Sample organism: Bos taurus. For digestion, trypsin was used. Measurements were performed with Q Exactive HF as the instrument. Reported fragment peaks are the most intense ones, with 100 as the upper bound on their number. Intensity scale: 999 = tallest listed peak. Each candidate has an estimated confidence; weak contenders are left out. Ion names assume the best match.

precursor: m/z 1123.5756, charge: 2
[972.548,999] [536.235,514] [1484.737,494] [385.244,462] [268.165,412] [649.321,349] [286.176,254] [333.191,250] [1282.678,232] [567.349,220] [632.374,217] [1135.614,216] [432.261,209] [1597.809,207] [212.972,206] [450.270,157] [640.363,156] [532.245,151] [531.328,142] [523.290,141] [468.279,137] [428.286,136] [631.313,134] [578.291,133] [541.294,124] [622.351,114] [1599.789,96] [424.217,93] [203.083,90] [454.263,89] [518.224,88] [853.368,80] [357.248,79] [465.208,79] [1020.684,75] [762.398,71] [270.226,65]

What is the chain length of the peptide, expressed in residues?
Residues: 20.

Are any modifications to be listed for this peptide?
Yep: trioxidation on C5.

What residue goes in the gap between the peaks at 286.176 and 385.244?
Delta = 99.068; match: valine (V) (residue mass 99.068).

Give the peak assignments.
333.191,y2
432.261,y3
531.328,y4
632.374,y5
972.548,y9
1135.614,y10
1282.678,y11
1484.737,y13
1597.809,y14
286.176,b3
385.244,b4
536.235,b5
649.321,b6
762.398,b7
268.165,b3-H2O
518.224,b5-H2O
631.313,b6-H2O
357.248,a4
541.294,internal PGSVTV

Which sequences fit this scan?
ATLVC(triox)LISDFYPGSVTVVWK
Assignment confidence: strong, 90%
Alternative assignments: none in contention

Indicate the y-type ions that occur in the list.
y2, y3, y4, y5, y9, y10, y11, y13 and y14.